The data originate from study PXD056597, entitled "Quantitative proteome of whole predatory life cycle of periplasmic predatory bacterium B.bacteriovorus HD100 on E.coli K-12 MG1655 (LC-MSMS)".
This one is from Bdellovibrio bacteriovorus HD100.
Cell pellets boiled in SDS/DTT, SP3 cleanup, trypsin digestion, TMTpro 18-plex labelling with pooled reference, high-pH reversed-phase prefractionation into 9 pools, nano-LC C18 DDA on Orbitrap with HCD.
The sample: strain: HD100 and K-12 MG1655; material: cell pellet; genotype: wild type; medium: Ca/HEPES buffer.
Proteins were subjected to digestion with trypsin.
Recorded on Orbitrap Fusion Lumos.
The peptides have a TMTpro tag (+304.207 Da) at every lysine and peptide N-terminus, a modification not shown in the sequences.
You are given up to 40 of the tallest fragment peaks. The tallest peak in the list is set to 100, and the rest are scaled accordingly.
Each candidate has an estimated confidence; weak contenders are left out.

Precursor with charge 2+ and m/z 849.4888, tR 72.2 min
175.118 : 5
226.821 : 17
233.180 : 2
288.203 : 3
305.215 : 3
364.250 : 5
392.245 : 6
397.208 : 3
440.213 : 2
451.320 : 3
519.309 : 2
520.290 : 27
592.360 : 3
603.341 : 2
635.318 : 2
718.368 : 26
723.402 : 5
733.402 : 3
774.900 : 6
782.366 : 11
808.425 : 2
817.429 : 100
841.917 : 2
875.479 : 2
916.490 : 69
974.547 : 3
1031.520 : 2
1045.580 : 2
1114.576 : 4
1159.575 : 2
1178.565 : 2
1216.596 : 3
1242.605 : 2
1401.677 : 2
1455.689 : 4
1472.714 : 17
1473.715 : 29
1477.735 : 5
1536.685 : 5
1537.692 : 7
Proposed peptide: VDVDAAVAMAK
Posterior probability: 0.90
Modifications: only the fixed ones; Bonds covered: 6 of 10; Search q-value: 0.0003; Taxon: Bdellovibrio bacteriovorus
Annotation:
175.118 : 5 [n/a]
226.821 : 17 [n/a]
233.180 : 2 [n/a]
288.203 : 3 [n/a]
305.215 : 3 [cleaved tag]
364.250 : 5 [n/a]
392.245 : 6 [n/a]
397.208 : 3 [n/a]
440.213 : 2 [n/a]
451.320 : 3 [y1]
519.309 : 2 [b2]
520.290 : 27 [n/a]
592.360 : 3 [n/a]
603.341 : 2 [n/a]
635.318 : 2 [n/a]
718.368 : 26 [n/a]
723.402 : 5 [n/a]
733.402 : 3 [b4]
774.900 : 6 [n/a]
782.366 : 11 [n/a]
808.425 : 2 [n/a]
817.429 : 100 [n/a]
841.917 : 2 [n/a]
875.479 : 2 [b6]
916.490 : 69 [n/a]
974.547 : 3 [b7]
1031.520 : 2 [n/a]
1045.580 : 2 [b8]
1114.576 : 4 [n/a]
1159.575 : 2 [n/a]
1178.565 : 2 [n/a]
1216.596 : 3 [n/a]
1242.605 : 2 [n/a]
1401.677 : 2 [n/a]
1455.689 : 4 [n/a]
1472.714 : 17 [n/a]
1473.715 : 29 [n/a]
1477.735 : 5 [n/a]
1536.685 : 5 [n/a]
1537.692 : 7 [n/a]
Probable second peptide in the scan: SM[+15.9949]QDPIADMLTR/2 at m/z 849.43, with y1 175.118, y4 520.290, y5 635.318, b4 782.366, y8 916.490, y9 1031.520, y10 1159.575, b8 1178.565